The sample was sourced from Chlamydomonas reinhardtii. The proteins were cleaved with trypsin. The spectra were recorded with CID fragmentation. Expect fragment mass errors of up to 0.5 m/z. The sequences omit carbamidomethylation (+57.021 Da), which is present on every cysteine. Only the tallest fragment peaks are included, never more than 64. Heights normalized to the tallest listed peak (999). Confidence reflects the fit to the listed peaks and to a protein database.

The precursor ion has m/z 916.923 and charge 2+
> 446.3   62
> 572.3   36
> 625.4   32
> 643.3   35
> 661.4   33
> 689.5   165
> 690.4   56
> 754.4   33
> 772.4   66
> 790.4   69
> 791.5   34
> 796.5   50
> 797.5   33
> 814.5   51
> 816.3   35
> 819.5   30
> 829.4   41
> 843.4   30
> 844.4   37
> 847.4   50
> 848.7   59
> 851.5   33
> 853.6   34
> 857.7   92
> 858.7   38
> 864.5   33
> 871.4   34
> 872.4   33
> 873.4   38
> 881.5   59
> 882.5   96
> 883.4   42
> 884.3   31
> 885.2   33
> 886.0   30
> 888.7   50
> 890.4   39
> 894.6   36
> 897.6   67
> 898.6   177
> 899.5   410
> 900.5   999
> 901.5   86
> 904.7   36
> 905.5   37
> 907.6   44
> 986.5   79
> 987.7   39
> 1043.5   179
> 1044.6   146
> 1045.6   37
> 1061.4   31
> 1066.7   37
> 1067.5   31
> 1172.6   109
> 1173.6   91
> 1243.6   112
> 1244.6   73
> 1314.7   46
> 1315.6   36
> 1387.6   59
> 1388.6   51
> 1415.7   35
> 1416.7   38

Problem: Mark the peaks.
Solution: 446.3: y4, 689.5: y6, 986.5: y9, 1043.5: y10, 1172.6: y11, 1243.6: y12, 1314.7: y13, 1415.7: y14, 661.4: b8, 790.4: b9, 847.4: b10, 1387.6: b15, 857.7: b18++, 898.6: y8-NH3, 572.3: b7-H2O, 643.3: b8-H2O, 829.4: b10-H2O, 900.5: b11-H2O, 890.4: a11, 1416.7: a16, 690.4: y6 M+1, 791.5: b9 M+1, 901.5: b11-H2O M+1, 987.7: y9 M+1, 1044.6: y10 M+1, 1173.6: y11 M+1, 1244.6: y12 M+1, 1315.6: y13 M+1, 1388.6: b15 M+1

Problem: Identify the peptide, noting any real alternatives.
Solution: DSSGATAAEGAPEGWGLRT [99%]

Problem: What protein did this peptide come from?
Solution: ACB domain-containing protein (CHLRE_14g627800v5, A0A2K3CYG7), residues 240 to 258.